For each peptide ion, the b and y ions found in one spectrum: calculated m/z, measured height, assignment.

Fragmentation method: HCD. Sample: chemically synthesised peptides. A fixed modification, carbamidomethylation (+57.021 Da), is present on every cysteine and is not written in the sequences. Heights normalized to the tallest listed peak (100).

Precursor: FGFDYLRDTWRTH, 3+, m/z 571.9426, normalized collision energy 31
156.077 23 y1
205.097 13 b2
257.124 2 y2
350.680 1 y5²⁺
352.166 1 b3
467.193 1 b4
486.244 2 y7²⁺
542.786 4 y8²⁺
599.305 1 y4
624.318 25 y9²⁺
681.831 31 y10²⁺
700.353 3 y5
755.365 43 y11²⁺
783.876 100 y12²⁺

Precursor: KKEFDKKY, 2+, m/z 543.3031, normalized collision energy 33
182.081 15 y1
257.197 48 b2
310.176 53 y2
386.240 12 b3
388.719 12 b6²⁺
438.271 48 y3
452.766 97 b7²⁺
479.256 20 y7²⁺
553.298 12 y4
648.335 100 b5
700.366 10 y5
776.430 87 b6
829.409 45 y6
904.525 12 b7
957.504 57 y7

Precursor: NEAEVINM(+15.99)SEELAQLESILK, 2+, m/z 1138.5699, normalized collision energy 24
244.093 28 b2
260.197 27 y2
315.130 33 b3
373.281 9 y3
444.173 74 b4
460.313 24 y4
543.241 82 b5
589.356 28 y5
656.325 51 b6
702.440 28 y6
770.368 8 b7
810.911 11 y14²⁺
830.498 31 y7
901.535 43 y8
916.987 7 y16²⁺
917.403 21 b8
981.509 6 y17²⁺
1014.619 25 y9
1017.027 10 y18²⁺
1143.662 15 y10
1262.521 10 b11
1272.705 14 y11
1359.737 44 y12
1375.605 15 b12
1446.642 19 b13
1506.772 30 y13
1620.815 100 y14
1733.899 76 y15
1832.967 23 y16
1962.010 9 y17

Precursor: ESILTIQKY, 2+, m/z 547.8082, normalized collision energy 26
182.081 14 y1
217.082 12 b2
310.176 34 y2
330.166 17 b3
383.229 8 y6²⁺
438.235 22 y3
439.771 5 y7²⁺
443.250 5 b4
544.298 4 b5
551.319 38 y4
652.366 100 y5
657.382 2 b6
765.451 61 y6
785.440 3 b7
878.535 18 y7
913.535 2 b8
965.567 5 y8

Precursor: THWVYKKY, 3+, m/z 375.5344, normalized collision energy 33
182.081 24 y1
239.114 100 b2
301.171 4 y4²⁺
310.176 68 y2
425.193 72 b3
438.271 36 y3
443.745 3 y6²⁺
512.274 5 y7²⁺
524.262 12 b4
601.334 17 y4
700.403 6 y5

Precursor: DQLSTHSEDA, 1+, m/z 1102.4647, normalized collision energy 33
244.093 61 b2
357.177 33 b3
421.157 5 y4
444.209 6 b4
558.215 100 y5
659.263 34 y6
682.315 45 b6
746.295 31 y7
769.348 33 b7
859.379 13 y8
898.390 22 b8
987.438 6 y9
1013.417 28 b9